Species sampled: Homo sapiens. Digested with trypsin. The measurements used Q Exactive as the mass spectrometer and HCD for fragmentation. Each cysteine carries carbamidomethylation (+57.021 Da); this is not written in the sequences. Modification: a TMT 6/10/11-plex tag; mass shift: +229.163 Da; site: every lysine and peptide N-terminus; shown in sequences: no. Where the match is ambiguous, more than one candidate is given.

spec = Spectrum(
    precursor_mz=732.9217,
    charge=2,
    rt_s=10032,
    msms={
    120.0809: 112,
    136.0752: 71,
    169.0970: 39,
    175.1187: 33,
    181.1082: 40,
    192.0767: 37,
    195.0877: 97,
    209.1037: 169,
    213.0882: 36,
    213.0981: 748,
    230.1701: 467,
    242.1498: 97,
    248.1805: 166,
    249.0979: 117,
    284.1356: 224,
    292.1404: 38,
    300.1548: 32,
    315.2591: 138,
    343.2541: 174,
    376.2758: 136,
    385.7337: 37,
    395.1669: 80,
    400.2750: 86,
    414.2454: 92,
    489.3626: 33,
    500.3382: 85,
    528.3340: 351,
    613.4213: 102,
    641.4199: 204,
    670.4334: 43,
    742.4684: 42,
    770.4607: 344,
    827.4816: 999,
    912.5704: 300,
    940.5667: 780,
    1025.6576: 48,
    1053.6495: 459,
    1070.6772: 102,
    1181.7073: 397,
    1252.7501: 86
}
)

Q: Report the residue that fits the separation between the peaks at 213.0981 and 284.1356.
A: The observed gap, 71.0375, agrees with the residue mass of alanine (A), 71.0371.

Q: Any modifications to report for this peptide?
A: No reportable modification.

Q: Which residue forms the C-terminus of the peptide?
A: Glycine (G).

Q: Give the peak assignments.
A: AH-CO internal 181.1082; y2-H2O 195.0877; AH internal 209.1037; y2 213.0981; intact tag 230.1701; QL internal 242.1498; y3 284.1356; LEG internal 300.1548; a1 315.2591; b1 343.2541; y4-NH3 395.1669; b2 400.2750; a3 500.3382; b3 528.3340; a4 613.4213; b4 641.4199; a5 742.4684; b5 770.4607; b6 827.4816; a7 912.5704; b7 940.5667; a8 1025.6576; b8 1053.6495; b9 1181.7073; b10 1252.7501

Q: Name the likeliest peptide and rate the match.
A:
- LGQLEGLLQAHG | 0.99

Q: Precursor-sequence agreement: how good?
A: The m/z calculates to 732.9222, so the error is -0.7 ppm.

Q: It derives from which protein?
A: EMILIN-1 (EMILIN1, Q9Y6C2), residues 567 to 578.

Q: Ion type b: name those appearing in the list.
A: b1, b2, b3, b4, b5, b6, b7, b8, b9 and b10.